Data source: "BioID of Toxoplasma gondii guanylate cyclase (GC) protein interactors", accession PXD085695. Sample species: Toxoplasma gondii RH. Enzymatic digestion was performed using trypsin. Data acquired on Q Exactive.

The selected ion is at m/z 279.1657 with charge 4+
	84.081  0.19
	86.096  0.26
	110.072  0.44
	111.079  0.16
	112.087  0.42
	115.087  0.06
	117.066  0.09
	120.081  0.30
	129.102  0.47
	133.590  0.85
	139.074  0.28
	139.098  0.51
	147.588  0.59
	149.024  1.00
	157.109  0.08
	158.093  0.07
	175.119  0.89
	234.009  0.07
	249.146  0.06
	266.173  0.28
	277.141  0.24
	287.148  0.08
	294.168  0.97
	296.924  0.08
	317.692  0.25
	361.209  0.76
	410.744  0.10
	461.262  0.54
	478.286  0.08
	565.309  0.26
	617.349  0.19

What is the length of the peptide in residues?
It has 9 residues.

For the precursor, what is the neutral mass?
Result 1112.634 Da; calc: (m/z − 1.00728) × 4.

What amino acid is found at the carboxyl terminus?
The residue is arginine (R).

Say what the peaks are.
y1 = 175.119, y2^3 = 111.079, y3 = 478.286, y5^2 = 317.692, y6^2 = 361.209, y7^2 = 410.744, b2 = 294.168, b2^2 = 147.588, y1-18 = 157.109, y1-17 = 158.093, y3-17 = 461.262, y5-17 = 617.349, b2-17 = 277.141, b2-17^2 = 139.074, a2 = 266.173, immonium H = 110.072, immonium R-17 = 112.087, immonium F = 120.081

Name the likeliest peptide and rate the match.
RHVSGVFRR, 0.99

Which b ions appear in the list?
b2.

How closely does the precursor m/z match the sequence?
The theoretical m/z is 279.1652, which gives an error of +1.9 ppm.